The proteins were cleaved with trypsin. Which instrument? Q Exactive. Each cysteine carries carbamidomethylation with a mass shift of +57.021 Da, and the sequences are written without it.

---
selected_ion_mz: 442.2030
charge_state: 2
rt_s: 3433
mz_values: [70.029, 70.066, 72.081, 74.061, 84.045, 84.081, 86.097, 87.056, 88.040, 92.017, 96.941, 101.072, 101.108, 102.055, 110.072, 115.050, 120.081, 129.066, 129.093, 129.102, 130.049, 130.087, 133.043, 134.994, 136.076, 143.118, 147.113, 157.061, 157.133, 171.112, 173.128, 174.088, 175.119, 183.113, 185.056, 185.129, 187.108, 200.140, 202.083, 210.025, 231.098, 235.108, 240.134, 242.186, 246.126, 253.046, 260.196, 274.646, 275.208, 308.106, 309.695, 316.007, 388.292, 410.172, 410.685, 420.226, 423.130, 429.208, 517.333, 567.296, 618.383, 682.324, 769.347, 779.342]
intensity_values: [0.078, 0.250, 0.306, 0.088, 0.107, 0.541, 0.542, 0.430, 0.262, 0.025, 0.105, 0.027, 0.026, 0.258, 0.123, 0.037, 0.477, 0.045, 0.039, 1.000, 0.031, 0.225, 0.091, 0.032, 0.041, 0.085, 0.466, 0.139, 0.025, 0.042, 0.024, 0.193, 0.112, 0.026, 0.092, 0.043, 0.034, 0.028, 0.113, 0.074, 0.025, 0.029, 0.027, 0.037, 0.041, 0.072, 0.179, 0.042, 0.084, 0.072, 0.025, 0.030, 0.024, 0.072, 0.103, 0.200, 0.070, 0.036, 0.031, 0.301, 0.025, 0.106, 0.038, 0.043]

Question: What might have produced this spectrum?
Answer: NSDFCIK
Match confidence: 99%

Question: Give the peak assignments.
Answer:
84.081,immonium K-NH3
86.097,immonium L/I
87.056,a1
88.040,immonium D
101.108,immonium K
120.081,immonium F
129.102,y1-H2O
130.087,y1-NH3
133.043,immonium C(cam)
147.113,y1
174.088,a2
185.056,b2-NH3
202.083,b2
242.186,y2-H2O
260.196,y2
308.106,internal-FC
420.226,y3
423.130,internal-DFC
567.296,y4
682.324,y5
769.347,y6

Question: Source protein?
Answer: LD30155p (lost, Q9VN21), residues 380 to 386.

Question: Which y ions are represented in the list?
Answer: y1, y2, y3, y4, y5 and y6.

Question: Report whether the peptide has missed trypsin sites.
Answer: No, none.

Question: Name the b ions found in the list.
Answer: b2.